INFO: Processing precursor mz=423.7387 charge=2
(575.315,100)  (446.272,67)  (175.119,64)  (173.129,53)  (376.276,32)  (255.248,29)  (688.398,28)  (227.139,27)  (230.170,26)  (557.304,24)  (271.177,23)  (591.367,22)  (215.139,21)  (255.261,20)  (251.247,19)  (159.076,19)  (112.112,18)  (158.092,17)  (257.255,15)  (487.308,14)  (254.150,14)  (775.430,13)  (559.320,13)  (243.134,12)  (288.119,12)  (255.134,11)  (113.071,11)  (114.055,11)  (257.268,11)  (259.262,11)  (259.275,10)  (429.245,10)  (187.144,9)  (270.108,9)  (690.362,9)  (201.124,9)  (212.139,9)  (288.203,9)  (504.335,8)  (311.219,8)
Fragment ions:
  175.119 y_1
  288.203 y_2
  446.272 y_4
  575.315 y_5
  688.398 y_6
  775.430 y_7
  159.076 b_2
  158.092 y_1-NH3
  271.177 y_2-NH3
  429.245 y_4-NH3
  557.304 y_5-H2O
  254.150 b_3-H2O
  173.129 internal SL-CO
  187.144 internal TL-CO
  201.124 internal SL
  215.139 internal TL
  243.134 internal LE
  270.108 internal EGT-H2O
  288.119 internal EGT
What it could be:
1. ASLEGTLR	99%
Elemental formula: C35H63N11O13; Calculated mass: 845.4607 Da; Mass error: +2.6 ppm; Cleavages seen: 6 of 7; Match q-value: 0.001; Source protein: Keratin 18a, tandem duplicate 1 (A0A3Q2DAG1); Protein's organism: Cyprinodon variegatus; Neutral mass: 845.463 Da

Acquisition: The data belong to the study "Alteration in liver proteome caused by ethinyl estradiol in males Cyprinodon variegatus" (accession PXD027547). Taxonomy: Cyprinodon variegatus. Sample conditions: run type: fraction series; material: liver; sex: male; TMT mix: 5 ethinyl estradiol 100 ng/L pools and 5 solvent control (DMSO) pools; time: 7 days exposure. Enzyme: trypsin. Source instrument: LTQ Orbitrap Elite.